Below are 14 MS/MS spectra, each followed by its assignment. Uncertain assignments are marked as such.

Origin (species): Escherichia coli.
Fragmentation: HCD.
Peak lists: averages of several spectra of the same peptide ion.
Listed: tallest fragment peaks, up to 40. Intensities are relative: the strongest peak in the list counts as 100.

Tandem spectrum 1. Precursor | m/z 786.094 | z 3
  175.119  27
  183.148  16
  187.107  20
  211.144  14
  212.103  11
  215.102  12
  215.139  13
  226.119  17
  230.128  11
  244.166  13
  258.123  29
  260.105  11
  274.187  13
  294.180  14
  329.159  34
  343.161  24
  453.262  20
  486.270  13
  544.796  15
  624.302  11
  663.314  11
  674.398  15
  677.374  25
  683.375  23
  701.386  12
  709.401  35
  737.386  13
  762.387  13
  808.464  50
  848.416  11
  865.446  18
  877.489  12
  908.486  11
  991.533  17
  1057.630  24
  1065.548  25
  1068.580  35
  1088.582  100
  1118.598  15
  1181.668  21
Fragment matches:
175.119 → y(1)
677.374 → y(5)
877.489 → y(7)
991.533 → y(8)
1088.582 → y(9)
544.796 → y(9) 2+
215.102 → b(2)
343.161 → b(3)
187.107 → a(2)
226.119 → internal PGA
486.270 → internal PGALF
Ranking: {"DVQIN[+0.9840]LPGALFVPNSLLNQFR": "very likely"}
From protein: 23S rRNA 5-hydroxycytidine C2501 synthase (rlhA, P76104)

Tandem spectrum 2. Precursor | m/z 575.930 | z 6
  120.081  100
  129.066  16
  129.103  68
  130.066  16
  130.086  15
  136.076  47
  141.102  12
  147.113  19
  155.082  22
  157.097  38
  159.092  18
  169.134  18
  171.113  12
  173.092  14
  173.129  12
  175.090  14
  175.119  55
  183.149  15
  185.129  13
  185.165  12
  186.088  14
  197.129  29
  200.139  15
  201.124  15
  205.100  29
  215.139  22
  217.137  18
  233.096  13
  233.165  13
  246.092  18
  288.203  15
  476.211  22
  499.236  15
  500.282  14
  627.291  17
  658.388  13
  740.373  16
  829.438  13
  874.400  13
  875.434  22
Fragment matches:
175.119 → y(1)
476.211 → y(4)
205.100 → y(5) 3+
155.082 → a(2)
120.081 → immonium F
136.076 → immonium Y
Ranking: {"E[-18.0106]AEIM[+15.9949]AVFHYIPLHGC[+57.0215]PAGEHFGEFHGEDR": "toss-up"}

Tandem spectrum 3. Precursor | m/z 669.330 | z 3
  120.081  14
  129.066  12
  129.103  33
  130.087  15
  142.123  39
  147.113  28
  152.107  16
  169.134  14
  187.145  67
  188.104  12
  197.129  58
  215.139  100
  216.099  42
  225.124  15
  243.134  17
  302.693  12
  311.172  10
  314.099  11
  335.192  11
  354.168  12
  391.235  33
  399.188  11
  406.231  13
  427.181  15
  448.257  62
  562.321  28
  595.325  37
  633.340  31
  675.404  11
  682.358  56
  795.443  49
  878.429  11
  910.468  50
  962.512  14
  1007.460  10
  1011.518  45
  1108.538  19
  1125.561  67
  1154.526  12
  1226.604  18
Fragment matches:
147.113 → y(1)
335.192 → y(3)
406.231 → y(4)
562.321 → y(6)
675.404 → y(7)
962.512 → y(10)
314.099 → b(3)
427.181 → b(4)
129.103 → y(1)-H2O
130.087 → y(1)-NH3
399.188 → a(4)
Ranking: {"E[-18.0106]SDLALM[+15.9949]TNAGTEIGVASTK": "very likely"}
From protein: Glutamine--fructose-6-phosphate aminotransferase [isomerizing] (glmS, P17169)

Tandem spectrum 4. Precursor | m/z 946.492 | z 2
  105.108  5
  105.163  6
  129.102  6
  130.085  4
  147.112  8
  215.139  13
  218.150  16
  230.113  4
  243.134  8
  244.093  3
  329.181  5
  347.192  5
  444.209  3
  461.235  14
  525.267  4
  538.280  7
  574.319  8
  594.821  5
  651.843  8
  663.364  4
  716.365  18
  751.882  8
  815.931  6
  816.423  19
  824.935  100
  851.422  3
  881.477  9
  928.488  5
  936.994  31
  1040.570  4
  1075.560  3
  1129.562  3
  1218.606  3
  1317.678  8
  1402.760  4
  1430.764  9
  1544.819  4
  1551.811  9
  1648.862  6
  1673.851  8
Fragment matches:
147.112 → y(1)
218.150 → y(2)
347.192 → y(3)
243.134 → b(2)
851.422 → b(7)
1218.606 → b(12)
1317.678 → b(13)
1430.764 → b(14)
129.102 → y(1)-H2O
130.085 → y(1)-NH3
329.181 → y(3)-H2O
444.209 → y(4)-H2O
816.423 → y(16)-H2O 2+
1129.562 → b(11)-H2O
215.139 → a(2)
1402.760 → a(14)
Ranking: {"ELPPEERPAAGAVIN[+0.9840]EAK": "very likely"}
From protein: Phenylalanine--tRNA ligase alpha subunit (pheS, P08312)

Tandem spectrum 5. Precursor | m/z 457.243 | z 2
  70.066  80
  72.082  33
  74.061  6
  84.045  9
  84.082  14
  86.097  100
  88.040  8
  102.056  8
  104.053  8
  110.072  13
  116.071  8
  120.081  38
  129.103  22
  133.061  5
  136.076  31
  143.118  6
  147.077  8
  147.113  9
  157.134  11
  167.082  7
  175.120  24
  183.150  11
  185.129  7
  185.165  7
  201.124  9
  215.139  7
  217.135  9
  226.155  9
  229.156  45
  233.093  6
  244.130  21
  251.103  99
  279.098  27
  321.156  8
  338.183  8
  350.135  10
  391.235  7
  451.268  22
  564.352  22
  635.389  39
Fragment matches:
175.120 → y(1)
338.183 → y(2)
451.268 → y(3)
564.352 → y(4)
635.389 → y(5)
279.098 → b(2)
350.135 → b(3)
321.156 → y(2)-NH3
88.040 → a(1)
251.103 → a(2)
157.134 → internal AI-CO
185.129 → internal AI
86.097 → immonium L/I
136.076 → immonium Y
Ranking: {"DYAILYR": "near certain"}
From protein: ATP-dependent DNA helicase Rep (rep, P09980)

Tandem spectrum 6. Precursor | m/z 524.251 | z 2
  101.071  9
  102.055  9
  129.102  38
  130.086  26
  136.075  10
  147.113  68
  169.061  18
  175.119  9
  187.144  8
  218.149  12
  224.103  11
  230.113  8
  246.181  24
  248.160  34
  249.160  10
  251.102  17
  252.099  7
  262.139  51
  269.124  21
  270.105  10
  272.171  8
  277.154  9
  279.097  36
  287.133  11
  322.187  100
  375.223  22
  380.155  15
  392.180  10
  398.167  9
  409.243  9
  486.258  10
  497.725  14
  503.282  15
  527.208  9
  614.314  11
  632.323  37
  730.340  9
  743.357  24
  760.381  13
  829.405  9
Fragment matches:
147.113 → y(1)
262.139 → y(2)
375.223 → y(3)
503.282 → y(4)
632.323 → y(5)
760.381 → y(6)
129.102 → y(1)-H2O
130.086 → y(1)-NH3
486.258 → y(4)-NH3
614.314 → y(5)-H2O
743.357 → y(6)-NH3
169.061 → b(2)-H2O
270.105 → b(3)-H2O
398.167 → b(4)-H2O
527.208 → b(5)-H2O
102.055 → a(1)
230.113 → internal TQ
269.124 → internal GTQ-H2O
287.133 → internal GTQ
101.071 → immonium Q
Ranking: {"EGTQEQIDK": "near certain"}
From protein: Crotonobetainyl-CoA reductase (caiA, P60584)

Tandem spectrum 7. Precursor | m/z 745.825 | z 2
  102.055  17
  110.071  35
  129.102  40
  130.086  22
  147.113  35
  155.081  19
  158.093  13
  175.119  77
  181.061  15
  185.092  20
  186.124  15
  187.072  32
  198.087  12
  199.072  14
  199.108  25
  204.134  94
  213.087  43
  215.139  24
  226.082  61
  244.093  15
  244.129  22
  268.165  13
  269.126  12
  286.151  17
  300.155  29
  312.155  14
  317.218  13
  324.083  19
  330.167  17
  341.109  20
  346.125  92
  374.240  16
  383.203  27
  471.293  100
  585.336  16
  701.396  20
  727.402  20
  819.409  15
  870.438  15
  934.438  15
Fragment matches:
147.113 → y(1)
204.134 → y(2)
317.218 → y(3)
374.240 → y(4)
471.293 → y(5)
585.336 → y(6)
819.409 → y(8)
934.438 → y(9)
244.093 → b(2)
129.102 → y(1)-H2O
130.086 → y(1)-NH3
186.124 → y(2)-H2O
870.438 → y(9)-CH4SO
226.082 → b(2)-H2O
341.109 → b(3)-H2O
102.055 → a(1)
268.165 → internal PGI
269.126 → internal NPG
Ranking: {"ENDPTN[+0.9840]SM[+15.9949]NPGIGK": "near certain"}
From protein: Quinone-dependent D-lactate dehydrogenase (dld, P06149)

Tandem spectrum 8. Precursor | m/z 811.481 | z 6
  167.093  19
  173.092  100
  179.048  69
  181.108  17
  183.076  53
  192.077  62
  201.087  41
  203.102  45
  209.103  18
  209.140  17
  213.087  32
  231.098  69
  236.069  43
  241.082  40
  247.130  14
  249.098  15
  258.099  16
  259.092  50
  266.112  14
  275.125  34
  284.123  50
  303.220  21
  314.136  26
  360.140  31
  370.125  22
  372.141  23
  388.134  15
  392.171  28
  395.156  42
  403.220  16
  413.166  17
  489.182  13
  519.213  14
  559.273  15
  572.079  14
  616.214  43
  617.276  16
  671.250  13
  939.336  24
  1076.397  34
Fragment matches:
179.048 → y(1)
236.069 → y(2)
616.214 → y(6)
939.336 → y(9)
1076.397 → y(10)
201.087 → b(2)
183.076 → b(2)-H2O
284.123 → b(3)-H2O
413.166 → b(4)-H2O
671.250 → b(6)-H2O
173.092 → a(2)
360.140 → internal TEE
370.125 → internal EEE-H2O
388.134 → internal EEE
489.182 → internal TEEE
Ranking: {"EATEEELAHGHVHGAHDHHHDHDHDGC[+57.0215]C[+57.0215]GGHGHDHGHEHGGEGC[+57.0215]": "toss-up"}

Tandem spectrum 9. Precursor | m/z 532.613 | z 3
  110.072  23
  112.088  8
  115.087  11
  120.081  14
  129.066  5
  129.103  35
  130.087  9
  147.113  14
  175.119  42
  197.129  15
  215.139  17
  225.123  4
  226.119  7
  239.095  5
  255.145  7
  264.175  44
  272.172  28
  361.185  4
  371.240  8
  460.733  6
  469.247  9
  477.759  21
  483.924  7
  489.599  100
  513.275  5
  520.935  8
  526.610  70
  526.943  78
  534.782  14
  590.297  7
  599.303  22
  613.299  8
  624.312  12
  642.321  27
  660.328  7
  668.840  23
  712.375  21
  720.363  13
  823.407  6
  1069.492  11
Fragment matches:
175.119 → y(1)
272.172 → y(2)
371.240 → y(3)
264.175 → y(4) 2+
477.759 → y(8) 2+
534.782 → y(9) 2+
599.303 → y(10) 2+
489.599 → y(12) 3+
642.321 → b(5)
1069.492 → b(9)
613.299 → b(10) 2+
255.145 → y(2)-NH3
712.375 → y(6)-NH3
469.247 → y(8)-NH3 2+
590.297 → y(10)-H2O 2+
668.840 → y(11)-NH3 2+
225.123 → b(2)-H2O
624.312 → b(5)-H2O
361.185 → b(6)-H2O 2+
215.139 → a(2)
526.610 → precursor-H2O 3+
526.943 → precursor-NH3 3+
197.129 → internal VP
226.119 → internal PQ
513.275 → internal IREN
112.088 → immonium R-NH3
Ranking: {"EIRENPQSDRVPR": "near certain"}

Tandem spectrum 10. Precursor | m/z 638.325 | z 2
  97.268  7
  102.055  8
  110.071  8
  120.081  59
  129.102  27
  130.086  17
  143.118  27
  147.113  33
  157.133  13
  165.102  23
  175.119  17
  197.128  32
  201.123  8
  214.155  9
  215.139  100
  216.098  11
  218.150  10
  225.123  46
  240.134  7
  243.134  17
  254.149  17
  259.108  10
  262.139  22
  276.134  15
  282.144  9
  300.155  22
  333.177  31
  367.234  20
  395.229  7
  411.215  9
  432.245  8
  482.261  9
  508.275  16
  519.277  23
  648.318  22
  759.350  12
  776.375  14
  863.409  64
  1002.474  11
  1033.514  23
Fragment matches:
147.113 → y(1)
262.139 → y(2)
333.177 → y(3)
432.245 → y(4)
519.277 → y(5)
648.318 → y(6)
776.375 → y(7)
863.409 → y(8)
1033.514 → y(10)
243.134 → b(2)
300.155 → b(3)
129.102 → y(1)-H2O
130.086 → y(1)-NH3
759.350 → y(7)-NH3
225.123 → b(2)-H2O
282.144 → b(3)-H2O
395.229 → b(4)-H2O
482.261 → b(5)-H2O
102.055 → a(1)
215.139 → a(2)
201.123 → internal LS
216.098 → internal SQ
Ranking: {"ELGLSQESVADK": "near certain"}

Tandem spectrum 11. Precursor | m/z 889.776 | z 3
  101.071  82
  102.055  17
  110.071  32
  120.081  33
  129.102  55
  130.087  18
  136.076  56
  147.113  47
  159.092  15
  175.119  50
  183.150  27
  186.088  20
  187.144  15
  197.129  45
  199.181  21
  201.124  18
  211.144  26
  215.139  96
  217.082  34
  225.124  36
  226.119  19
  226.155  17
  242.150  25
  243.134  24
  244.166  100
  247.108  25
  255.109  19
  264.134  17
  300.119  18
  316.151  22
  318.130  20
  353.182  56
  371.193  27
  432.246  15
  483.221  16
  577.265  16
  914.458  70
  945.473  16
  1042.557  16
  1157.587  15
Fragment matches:
147.113 → y(1)
244.166 → y(2)
432.246 → y(4)
914.458 → y(9)
1042.557 → y(10)
1157.587 → y(11)
243.134 → b(2)
371.193 → b(3)
129.102 → y(1)-H2O
130.087 → y(1)-NH3
226.155 → y(2)-H2O
225.124 → b(2)-H2O
353.182 → b(3)-H2O
102.055 → a(1)
215.139 → a(2)
217.082 → internal SE
226.119 → internal PQ
242.150 → internal LQ
300.119 → internal TSE-H2O
316.151 → internal SEV
318.130 → internal TSE
483.221 → internal PQAAD
101.071 → immonium Q
136.076 → immonium Y
Ranking: {"ELQYTSEVLGLNYDKPQAADSTPK": "very likely"}
From protein: Malate:quinone oxidoreductase (mqo, P33940)

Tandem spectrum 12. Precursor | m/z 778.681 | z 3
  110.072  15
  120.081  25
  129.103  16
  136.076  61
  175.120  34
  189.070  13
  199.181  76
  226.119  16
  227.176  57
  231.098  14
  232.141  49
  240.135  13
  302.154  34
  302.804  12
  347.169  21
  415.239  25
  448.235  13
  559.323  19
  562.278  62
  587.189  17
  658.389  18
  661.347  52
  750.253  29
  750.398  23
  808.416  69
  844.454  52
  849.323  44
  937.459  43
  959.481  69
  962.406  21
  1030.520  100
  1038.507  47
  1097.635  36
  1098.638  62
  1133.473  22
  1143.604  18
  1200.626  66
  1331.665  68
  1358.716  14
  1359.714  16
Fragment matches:
175.120 → y(1)
448.235 → y(3)
562.278 → y(4)
661.347 → y(5)
808.416 → y(6)
937.459 → y(7)
1038.507 → y(8)
587.189 → b(5)
750.253 → b(6)
849.323 → b(7)
962.406 → b(8)
1133.473 → b(10)
110.072 → immonium H
120.081 → immonium F
136.076 → immonium Y
Ranking: {"DSSC[+57.0215]HYVLNGYTEFVNC[+57.0215]LR": "near certain"}

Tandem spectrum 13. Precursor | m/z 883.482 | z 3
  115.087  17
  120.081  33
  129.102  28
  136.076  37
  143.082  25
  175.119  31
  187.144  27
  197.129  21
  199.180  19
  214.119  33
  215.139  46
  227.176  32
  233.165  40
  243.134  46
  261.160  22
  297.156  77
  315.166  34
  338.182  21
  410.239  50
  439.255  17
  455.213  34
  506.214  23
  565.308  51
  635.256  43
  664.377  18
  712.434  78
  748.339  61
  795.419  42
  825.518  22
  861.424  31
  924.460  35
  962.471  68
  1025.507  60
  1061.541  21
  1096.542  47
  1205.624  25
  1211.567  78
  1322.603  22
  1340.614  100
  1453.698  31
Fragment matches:
712.434 → y(7)
825.518 → y(8)
243.134 → b(2)
129.102 → y(1)-H2O
215.139 → a(2)
Ranking: {"ELLQEEC[+57.0215]EPQKLAAALLPLLANGK": "toss-up"}

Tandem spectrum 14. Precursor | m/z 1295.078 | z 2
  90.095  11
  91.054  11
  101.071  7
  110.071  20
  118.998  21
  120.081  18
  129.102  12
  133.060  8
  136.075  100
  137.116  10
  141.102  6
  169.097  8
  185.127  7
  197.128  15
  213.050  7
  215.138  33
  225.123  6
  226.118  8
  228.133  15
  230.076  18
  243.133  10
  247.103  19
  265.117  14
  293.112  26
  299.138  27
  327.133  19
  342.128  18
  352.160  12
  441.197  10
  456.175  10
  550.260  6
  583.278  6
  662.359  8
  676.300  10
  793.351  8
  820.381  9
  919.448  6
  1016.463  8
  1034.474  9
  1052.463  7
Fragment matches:
133.060 → y(1)
247.103 → y(2)
243.133 → b(2)
820.381 → b(7)
919.448 → b(8)
1034.474 → b(9)
230.076 → y(2)-NH3
225.123 → b(2)-H2O
1016.463 → b(9)-H2O
215.138 → a(2)
228.133 → internal IN
265.117 → internal TY
293.112 → internal YE
299.138 → internal YY-CO
327.133 → internal YY
342.128 → internal PDE
352.160 → internal HVD
441.197 → internal PDEV
456.175 → internal YYE
110.071 → immonium H
136.075 → immonium Y
Ranking: {"EIPDEVHVDPYLCTYYYEINN": "very likely"}
From protein: Periplasmic oligopeptide-binding protein OppA (oppA, P23843)